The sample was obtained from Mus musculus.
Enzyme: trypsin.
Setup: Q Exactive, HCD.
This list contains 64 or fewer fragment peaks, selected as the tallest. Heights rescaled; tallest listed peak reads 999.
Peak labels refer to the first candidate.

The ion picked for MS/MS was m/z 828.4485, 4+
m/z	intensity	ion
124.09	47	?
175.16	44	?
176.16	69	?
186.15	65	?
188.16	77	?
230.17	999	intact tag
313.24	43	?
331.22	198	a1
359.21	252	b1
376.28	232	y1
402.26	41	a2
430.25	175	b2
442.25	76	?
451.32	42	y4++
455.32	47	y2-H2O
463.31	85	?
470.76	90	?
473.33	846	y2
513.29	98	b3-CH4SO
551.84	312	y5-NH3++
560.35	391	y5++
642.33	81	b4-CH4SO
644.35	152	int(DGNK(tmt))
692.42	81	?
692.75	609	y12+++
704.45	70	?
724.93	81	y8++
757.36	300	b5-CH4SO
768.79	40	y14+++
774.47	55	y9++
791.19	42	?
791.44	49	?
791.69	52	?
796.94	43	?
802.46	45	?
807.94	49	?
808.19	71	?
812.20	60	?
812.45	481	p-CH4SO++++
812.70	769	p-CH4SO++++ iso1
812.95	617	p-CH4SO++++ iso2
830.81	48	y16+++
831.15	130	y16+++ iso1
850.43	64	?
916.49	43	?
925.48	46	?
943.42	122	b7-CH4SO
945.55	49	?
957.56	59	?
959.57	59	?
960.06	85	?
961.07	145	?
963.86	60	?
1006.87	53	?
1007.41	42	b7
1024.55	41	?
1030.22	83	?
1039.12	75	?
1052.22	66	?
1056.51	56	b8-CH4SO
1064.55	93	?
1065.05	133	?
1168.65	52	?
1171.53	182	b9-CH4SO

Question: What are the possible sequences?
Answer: (tmt)-EAM(ox)EDGEIDGNK(tmt)VTLDW(diox)AK(tmt)PK(tmt)
Confidence: good

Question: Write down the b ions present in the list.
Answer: b1, b2 and b7.

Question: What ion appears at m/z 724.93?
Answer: Assignment for m/z 724.93: y8++, i.e. the last 8 residues (TLDWAKPK), charge 2+.

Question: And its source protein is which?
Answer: Nucleolin (Ncl, P09405), residues 625 to 645.

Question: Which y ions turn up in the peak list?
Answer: y1, y2, y4, y5, y8, y9, y12, y14 and y16.